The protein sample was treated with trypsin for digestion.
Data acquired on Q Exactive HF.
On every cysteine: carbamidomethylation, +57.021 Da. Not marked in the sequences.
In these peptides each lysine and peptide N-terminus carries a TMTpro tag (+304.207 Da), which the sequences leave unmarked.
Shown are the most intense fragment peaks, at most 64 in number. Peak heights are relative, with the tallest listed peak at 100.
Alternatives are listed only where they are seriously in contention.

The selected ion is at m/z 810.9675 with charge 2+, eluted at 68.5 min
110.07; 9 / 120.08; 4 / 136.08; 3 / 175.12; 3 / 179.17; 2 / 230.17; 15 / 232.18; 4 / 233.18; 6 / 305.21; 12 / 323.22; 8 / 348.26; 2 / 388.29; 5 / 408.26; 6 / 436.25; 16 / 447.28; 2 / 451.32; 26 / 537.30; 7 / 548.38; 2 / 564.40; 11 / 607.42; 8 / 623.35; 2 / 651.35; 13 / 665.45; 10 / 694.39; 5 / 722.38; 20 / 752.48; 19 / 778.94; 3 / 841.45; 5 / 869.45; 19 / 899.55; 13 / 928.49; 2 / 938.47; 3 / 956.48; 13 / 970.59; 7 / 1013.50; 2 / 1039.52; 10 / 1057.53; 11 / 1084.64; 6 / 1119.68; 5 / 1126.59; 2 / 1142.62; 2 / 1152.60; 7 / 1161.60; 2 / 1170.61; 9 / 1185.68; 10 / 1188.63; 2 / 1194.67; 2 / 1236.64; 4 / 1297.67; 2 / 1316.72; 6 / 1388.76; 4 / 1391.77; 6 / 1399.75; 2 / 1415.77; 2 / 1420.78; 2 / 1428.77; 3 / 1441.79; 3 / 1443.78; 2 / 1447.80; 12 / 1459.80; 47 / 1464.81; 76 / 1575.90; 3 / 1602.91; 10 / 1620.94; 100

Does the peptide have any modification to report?
None.

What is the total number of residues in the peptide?
Residue count: 9.

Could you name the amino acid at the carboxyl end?
Lysine (K)

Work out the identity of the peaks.
451.32 y1 +K, 564.40 y2 +L, 665.45 y3 +T, 752.48 y4 +S, 899.55 y5 +F, 970.59 y6 +A, 1084.64 y7 +N, 1185.68 y8 +T, 436.25 b1 +M, 537.30 b2 +T, 651.35 b3 +N, 722.38 b4 +A, 869.45 b5 +F, 956.48 b6 +S, 1057.53 b7 +T, 1170.61 b8 +L, 938.47 b6-H2O, 1039.52 b7-H2O, 1152.60 b8-H2O, 408.26 a1, 623.35 a3, 694.39 a4, 841.45 a5, 928.49 a6, 1142.62 a8, 1620.94 precursor, 120.08 imm. F, 305.21 tag ion

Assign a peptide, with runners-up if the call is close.
MTNAFSTLK (secure)

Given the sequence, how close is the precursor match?
Referenced to the computed m/z of 810.9674, the error is +0.1 ppm.

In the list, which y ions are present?
y1, y2, y3, y4, y5, y6, y7 and y8.